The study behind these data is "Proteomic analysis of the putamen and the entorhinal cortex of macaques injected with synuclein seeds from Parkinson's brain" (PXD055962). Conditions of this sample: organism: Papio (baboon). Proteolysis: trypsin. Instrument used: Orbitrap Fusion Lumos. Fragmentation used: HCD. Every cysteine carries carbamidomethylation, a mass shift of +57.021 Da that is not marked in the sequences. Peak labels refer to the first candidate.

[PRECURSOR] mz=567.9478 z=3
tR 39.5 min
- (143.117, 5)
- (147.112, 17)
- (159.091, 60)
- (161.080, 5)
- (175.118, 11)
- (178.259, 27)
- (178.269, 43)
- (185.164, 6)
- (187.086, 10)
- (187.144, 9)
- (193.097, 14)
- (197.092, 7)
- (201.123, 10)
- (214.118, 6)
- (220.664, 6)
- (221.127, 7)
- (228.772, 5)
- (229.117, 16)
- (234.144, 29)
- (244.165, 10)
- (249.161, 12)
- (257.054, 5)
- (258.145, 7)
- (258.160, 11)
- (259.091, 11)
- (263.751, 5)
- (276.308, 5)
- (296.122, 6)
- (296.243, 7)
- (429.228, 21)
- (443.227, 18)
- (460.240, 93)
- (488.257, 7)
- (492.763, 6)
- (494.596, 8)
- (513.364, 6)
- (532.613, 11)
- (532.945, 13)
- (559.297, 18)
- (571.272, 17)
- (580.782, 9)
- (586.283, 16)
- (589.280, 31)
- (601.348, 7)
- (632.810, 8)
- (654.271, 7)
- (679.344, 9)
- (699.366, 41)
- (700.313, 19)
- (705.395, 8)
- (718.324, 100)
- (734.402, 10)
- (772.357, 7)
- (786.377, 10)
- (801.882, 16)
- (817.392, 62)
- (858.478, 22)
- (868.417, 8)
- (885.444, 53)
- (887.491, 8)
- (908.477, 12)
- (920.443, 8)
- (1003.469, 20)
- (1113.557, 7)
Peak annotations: 147.112: y1 +K | 234.144: y2 +S | 460.240: y4 +PE | 589.280: y5 +E | 718.324: y6 +E | 817.392: y7 +V | 1003.469: y8 +W | 801.882: y13++ | 214.118: b2 +VN | 586.283: b5 +EKD | 699.366: b6 +I | 885.444: b7 +W | 443.227: b7++ | 492.763: b8++ +V | 1113.557: b9 +E | 571.272: y5-H2O | 700.313: y6-H2O | 197.092: b2-NH3 | 868.417: b7-NH3 | 201.123: internal DI-CO | 229.117: internal DI | 258.145: internal EK | 259.091: internal EE | 159.091: imm(W)
ID: VNEKDIWVEEPESK, confident, 99%
Modifications: none | Chemical formula: C75H116N18O27 | Precursor mass error: -2.4 ppm | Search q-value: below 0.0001 | Residues the ladder does not order: E3-D5, P11-E12